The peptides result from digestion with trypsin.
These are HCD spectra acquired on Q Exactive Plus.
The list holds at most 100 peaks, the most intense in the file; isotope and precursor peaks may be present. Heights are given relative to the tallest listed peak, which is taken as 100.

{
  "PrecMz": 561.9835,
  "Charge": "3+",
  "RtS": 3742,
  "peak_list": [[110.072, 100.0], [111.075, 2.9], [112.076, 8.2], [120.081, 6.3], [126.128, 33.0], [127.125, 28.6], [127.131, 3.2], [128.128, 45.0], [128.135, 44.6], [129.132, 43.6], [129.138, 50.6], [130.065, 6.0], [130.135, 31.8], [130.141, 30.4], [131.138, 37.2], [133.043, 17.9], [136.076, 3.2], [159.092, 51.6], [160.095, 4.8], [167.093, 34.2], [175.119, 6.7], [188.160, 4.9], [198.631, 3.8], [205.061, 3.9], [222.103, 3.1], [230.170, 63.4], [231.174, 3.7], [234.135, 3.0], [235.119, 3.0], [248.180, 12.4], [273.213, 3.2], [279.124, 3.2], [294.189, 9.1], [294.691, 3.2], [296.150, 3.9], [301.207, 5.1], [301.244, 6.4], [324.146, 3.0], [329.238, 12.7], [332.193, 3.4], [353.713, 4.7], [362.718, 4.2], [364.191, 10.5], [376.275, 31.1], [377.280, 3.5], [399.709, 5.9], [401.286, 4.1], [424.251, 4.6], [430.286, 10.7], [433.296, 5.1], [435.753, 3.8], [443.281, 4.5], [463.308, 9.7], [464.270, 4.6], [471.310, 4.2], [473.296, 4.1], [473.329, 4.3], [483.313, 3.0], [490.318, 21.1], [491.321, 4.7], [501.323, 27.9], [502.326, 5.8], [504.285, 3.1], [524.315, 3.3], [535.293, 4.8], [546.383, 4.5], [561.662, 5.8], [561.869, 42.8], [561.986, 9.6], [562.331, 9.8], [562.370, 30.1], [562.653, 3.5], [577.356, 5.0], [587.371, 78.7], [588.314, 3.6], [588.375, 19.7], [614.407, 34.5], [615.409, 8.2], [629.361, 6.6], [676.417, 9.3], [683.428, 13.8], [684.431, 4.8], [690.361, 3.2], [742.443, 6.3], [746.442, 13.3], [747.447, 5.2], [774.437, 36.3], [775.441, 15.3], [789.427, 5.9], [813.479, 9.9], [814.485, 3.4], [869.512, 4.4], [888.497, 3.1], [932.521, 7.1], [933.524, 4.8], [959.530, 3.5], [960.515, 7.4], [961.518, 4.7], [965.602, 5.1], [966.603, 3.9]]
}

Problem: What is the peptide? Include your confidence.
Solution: [+229.1629]-VTALC[+57.0215]WHPNK[+229.1629]
P(correct): 0.99

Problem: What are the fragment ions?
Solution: [(376.275, "y1"), (490.318, "y2"), (587.371, "y3"), (294.189, "y3²⁺"), (362.718, "y4²⁺"), (329.238, "b1"), (430.286, "b2"), (501.323, "b3"), (614.407, "b4"), (774.437, "b5"), (960.515, "b6"), (473.296, "y2-NH3"), (483.313, "b3-H2O"), (301.244, "a1"), (473.329, "a3"), (746.442, "a5"), (932.521, "a6"), (561.986, "precursor³⁺"), (235.119, "internal HP"), (296.150, "internal WH-CO"), (324.146, "internal WH"), (110.072, "H immonium"), (133.043, "C(cam) immonium"), (159.092, "W immonium"), (230.170, "tag ion"), (126.128, "reporter"), (127.125, "reporter"), (127.131, "reporter"), (128.128, "reporter"), (128.135, "reporter"), (129.132, "reporter"), (129.138, "reporter"), (130.135, "reporter"), (130.141, "reporter"), (131.138, "reporter"), (111.075, "H immonium isotope"), (160.095, "W immonium isotope"), (231.174, "tag ion isotope"), (294.691, "y3²⁺ isotope"), (377.280, "y1 isotope"), (491.321, "y2 isotope"), (502.326, "b3 isotope"), (588.375, "y3 isotope"), (615.409, "b4 isotope"), (747.447, "a5 isotope"), (775.441, "b5 isotope"), (933.524, "a6 isotope"), (961.518, "b6 isotope")]

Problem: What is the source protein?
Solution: Gem-associated protein 5 (Gemin5, Q8BX17), residues 429 to 438.